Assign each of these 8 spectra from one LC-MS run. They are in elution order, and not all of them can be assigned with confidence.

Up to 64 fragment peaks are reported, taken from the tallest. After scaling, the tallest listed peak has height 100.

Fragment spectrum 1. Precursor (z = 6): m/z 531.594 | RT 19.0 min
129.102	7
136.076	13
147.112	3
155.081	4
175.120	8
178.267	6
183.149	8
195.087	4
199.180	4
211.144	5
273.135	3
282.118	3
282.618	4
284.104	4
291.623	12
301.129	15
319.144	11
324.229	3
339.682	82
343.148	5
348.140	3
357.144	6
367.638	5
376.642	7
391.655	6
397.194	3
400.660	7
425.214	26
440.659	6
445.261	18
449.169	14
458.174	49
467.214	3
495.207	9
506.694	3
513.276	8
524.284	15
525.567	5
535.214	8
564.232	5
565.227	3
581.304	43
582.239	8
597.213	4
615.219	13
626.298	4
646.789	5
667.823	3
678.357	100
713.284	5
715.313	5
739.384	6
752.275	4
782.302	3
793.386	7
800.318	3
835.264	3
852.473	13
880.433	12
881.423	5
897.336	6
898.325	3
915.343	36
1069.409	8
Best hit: SGKGPILM[Oxidation]ELQTYRYHGHSMSDPGVSYR selected as M+2
How sure: fair, 80%
Close rivals: SGKGPILMELQTYRYHGHSM[Oxidation]SDPGVSYR selected as M+2 (speculative, 10%)
From protein: Pyruvate dehydrogenase E1 component subunit alpha, somatic form, mitochondrial (Pdha1, P35486)
Species: Mus musculus
Measured neutral mass: 3183.520 Da (M+2 peak)
Labelled peaks for the first candidate: imm(Y) at 136.076, GP internal at 155.081, y1 at 175.120, PI-CO internal at 183.149, HG internal at 195.087, PI internal at 211.144, YH-CO internal at 273.135, GHS internal at 282.118, YH internal at 301.129, PIL internal at 324.229, y6++ at 339.682, y7++ at 397.194, y3 at 425.214, YHGH internal at 495.207, b10-NH3++ at 513.276, y4 at 524.284, y5 at 581.304, y12++ at 646.789, y6 at 678.357, y13++ at 715.313, y7 at 793.386

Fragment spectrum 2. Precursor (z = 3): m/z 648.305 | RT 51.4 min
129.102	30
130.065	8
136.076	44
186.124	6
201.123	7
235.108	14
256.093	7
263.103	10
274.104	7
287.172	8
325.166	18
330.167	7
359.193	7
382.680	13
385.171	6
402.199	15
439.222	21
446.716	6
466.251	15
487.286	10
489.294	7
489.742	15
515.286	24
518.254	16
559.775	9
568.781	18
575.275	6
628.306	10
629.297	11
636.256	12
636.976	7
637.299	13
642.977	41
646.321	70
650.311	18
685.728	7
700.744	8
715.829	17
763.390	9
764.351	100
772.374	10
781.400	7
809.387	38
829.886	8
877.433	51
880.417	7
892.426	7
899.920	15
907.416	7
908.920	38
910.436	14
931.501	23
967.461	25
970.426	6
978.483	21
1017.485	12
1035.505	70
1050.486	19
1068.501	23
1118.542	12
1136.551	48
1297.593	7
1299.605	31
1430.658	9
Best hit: KGTDIM[Oxidation]YT[Dehydrated]GTLDC[Carbamidomethyl]WRK
How sure: speculative, 25%
Close rivals: KGTD[Dehydrated]IM[Oxidation]YTGTLDC[Carbamidomethyl]WRK (speculative, 20%); KGT[Dehydrated]DIM[Oxidation]YTGTLDC[Carbamidomethyl]WRK (speculative, 5%)
Measured neutral mass: 1941.893 Da
Labelled peaks for the first candidate: y1-H2O at 129.102, imm(Y) at 136.076, b2 at 186.124, GTD-H2O internal at 256.093, GTD internal at 274.104, b3 at 287.172, y4++ at 325.166, TDI internal at 330.167, y5++ at 382.680, b4-NH3 at 385.171, b4 at 402.199, y6++ at 439.222, a5 at 487.286, y3 at 489.294, y7++ at 489.742, b5 at 515.286, y8++ at 518.254, y9++ at 559.775, y5 at 764.351, y6 at 877.433, y7 at 978.483, y8-H2O at 1017.485, y8 at 1035.505, y9 at 1118.542

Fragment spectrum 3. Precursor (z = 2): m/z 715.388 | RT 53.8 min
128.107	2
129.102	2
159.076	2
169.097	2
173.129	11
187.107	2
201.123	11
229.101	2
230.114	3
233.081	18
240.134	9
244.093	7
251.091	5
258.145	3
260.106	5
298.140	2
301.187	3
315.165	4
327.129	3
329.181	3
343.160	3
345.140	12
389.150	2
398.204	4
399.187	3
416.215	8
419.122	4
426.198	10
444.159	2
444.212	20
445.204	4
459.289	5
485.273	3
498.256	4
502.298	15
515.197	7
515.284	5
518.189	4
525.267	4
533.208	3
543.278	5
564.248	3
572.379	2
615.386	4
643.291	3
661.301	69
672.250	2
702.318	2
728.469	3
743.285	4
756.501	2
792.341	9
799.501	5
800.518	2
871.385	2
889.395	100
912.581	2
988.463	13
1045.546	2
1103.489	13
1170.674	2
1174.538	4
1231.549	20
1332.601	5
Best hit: VC[Carbamidomethyl]EEIAIIPSK[Carbamyl]K
How sure: speculative, 35%
Measured neutral mass: 1428.761 Da
Labelled peaks: y1-H2O at 129.102, b2 at 260.106, y2-NH3 at 301.187, b3 at 389.150, y4-NH3 at 485.273, y4 at 502.298, b4 at 518.189, y5 at 615.386, b6 at 702.318, y6 at 728.469, y7 at 799.501, y8 at 912.581, y10 at 1170.674

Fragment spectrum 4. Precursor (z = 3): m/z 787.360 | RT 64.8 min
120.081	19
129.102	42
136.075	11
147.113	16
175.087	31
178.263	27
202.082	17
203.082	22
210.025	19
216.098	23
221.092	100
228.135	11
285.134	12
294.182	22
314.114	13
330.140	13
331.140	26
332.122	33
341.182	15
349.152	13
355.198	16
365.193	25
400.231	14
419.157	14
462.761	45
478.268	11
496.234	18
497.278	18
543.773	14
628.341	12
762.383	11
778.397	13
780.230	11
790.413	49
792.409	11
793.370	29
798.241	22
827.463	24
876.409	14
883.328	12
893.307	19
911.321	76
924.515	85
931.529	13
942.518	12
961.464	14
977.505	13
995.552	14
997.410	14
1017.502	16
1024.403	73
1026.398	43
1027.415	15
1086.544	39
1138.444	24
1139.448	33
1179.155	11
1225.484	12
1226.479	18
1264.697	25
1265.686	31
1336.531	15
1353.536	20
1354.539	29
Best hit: [Carbamyl]-AHIMPAEFSSC[Carbamidomethyl]PLNSDEAVNK
How sure: speculative, 35%
Measured neutral mass: 2359.058 Da
Labelled peaks: imm(F) at 120.081, y1-H2O at 129.102, y1 at 147.113, b3 at 365.193, b4 at 496.234, y10++ at 543.773, b7 at 793.370, y8 at 876.409, y10 at 1086.544

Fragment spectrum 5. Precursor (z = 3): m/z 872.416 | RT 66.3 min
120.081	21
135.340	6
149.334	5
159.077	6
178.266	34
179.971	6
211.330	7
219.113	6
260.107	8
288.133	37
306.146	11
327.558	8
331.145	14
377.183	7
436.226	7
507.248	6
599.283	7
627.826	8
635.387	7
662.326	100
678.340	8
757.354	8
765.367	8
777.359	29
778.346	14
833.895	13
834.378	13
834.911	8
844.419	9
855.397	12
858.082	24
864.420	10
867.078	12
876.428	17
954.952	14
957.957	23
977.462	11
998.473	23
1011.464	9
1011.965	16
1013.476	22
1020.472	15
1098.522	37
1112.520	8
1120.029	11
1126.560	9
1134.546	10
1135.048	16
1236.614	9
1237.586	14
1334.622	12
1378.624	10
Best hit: no reliable match
Measured neutral mass: 2614.226 Da

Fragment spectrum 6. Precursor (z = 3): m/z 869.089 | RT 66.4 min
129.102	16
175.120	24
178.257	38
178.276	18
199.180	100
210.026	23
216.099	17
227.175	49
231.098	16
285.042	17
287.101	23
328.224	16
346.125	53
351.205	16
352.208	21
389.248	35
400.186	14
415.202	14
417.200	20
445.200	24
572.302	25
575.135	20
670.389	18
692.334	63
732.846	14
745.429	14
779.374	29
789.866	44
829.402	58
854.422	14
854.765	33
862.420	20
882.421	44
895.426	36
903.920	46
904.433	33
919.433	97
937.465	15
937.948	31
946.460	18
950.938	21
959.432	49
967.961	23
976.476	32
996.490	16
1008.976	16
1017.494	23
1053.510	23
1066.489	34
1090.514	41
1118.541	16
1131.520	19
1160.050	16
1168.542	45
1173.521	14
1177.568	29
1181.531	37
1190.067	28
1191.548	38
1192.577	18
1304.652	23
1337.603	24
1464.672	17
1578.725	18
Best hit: LITEDVQGK[Carbamyl]NC[Carbamidomethyl]LTNFHGMDLTR
How sure: good, 85%
Modifications: carbamylation on K9 and carbamidomethylation on C11
Calculated mass: 2604.2425 Da
Measured neutral mass: 2604.245 Da
Labelled peaks: y1 at 175.120, a2 at 199.180, TN internal at 216.099, b2 at 227.175, TE internal at 231.098, b3 at 328.224, TED internal at 346.125, y3 at 389.248, DVQG internal at 400.186, y7++ at 415.202, b5 at 572.302, y6 at 692.334, y12++ at 732.846, y13++ at 789.866, y7 at 829.402, y15-NH3++ at 895.426, y15++ at 903.920, y8-NH3 at 959.432, y16++ at 967.961, y8 at 976.476, y17-NH3++ at 1008.976, y17++ at 1017.494, y18-NH3++ at 1066.489, y9 at 1090.514, y20-NH3++ at 1181.531, y20++ at 1190.067, y10 at 1191.548, y11 at 1304.652, y12 at 1464.672, y13 at 1578.725

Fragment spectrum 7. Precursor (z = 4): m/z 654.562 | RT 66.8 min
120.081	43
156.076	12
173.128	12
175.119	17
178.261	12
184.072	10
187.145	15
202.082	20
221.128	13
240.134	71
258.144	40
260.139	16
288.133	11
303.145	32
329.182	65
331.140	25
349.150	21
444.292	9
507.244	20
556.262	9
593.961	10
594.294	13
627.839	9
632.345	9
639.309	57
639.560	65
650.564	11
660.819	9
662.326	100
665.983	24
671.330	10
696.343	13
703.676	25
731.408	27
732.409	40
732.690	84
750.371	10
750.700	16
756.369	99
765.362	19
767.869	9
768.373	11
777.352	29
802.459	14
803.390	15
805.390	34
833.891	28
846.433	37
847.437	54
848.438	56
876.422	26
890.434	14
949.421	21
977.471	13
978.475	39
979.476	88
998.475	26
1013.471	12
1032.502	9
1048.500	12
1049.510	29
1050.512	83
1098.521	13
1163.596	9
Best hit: [Carbamyl]-GTFASLSELHC[Carbamidomethyl]DKLHVDPENFR
How sure: fair, 70%
Measured neutral mass: 2614.219 Da
Labelled peaks: imm(F) at 120.081, y1 at 175.119, b2-H2O at 184.072, b2 at 202.082, b3-H2O at 331.140, b3 at 349.150, y8++ at 507.244, y13+++ at 556.262, y14+++ at 593.961, y14+++ isotope at 594.294, y10++ at 627.839, y5 at 662.326, y16+++ at 665.983, y17+++ at 703.676, y18+++ at 732.690, y19+++ at 756.369, y12++ at 765.362, y6 at 777.352, y20+++ at 805.390, y13++ at 833.891, y7 at 876.422, y14++ at 890.434, y16++ at 998.475, y8 at 1013.471, y18++ at 1098.521

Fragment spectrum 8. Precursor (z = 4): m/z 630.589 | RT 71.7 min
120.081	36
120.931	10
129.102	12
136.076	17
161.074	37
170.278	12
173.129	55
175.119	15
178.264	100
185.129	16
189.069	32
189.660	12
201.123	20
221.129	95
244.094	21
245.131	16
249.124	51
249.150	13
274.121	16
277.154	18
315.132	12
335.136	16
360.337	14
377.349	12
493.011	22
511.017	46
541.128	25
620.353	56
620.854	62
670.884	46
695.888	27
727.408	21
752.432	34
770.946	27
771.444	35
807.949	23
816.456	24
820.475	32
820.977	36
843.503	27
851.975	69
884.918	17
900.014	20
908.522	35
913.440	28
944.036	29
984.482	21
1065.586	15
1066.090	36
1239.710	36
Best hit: GMSIDQALAQLEFNDKKGAQIIK selected as M+1
How sure: good, 90%
Modifications: none
Calculated mass: 2517.3261 Da
From protein: Large ribosomal subunit protein uL22m (Mrpl22, Q8BU88)
Species: Mus musculus
Measured neutral mass: 2518.327 Da (M+1 peak)
Labelled peaks: imm(F) at 120.081, y1-H2O at 129.102, a2 at 161.074, b2 at 189.069, DQA internal at 315.132, y12++ at 695.888, y13++ at 752.432, y14-NH3++ at 807.949, y14++ at 816.456, y15++ at 851.975, y16-NH3++ at 900.014, y16++ at 908.522, y17++ at 944.036, y19++ at 1065.586, y19++ isotope at 1066.090

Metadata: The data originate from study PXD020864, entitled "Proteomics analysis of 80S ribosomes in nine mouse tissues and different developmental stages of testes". The sample was obtained from Mus musculus. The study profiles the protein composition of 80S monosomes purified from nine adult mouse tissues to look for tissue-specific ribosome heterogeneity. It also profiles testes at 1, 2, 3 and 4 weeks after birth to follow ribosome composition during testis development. Recorded for this sample: material: kidney; time: adult; extract: 80S ribosome (monosome) proteins. The protease here was trypsin. Tandem mass spectra were obtained on Orbitrap Fusion Lumos by means of HCD fragmentation.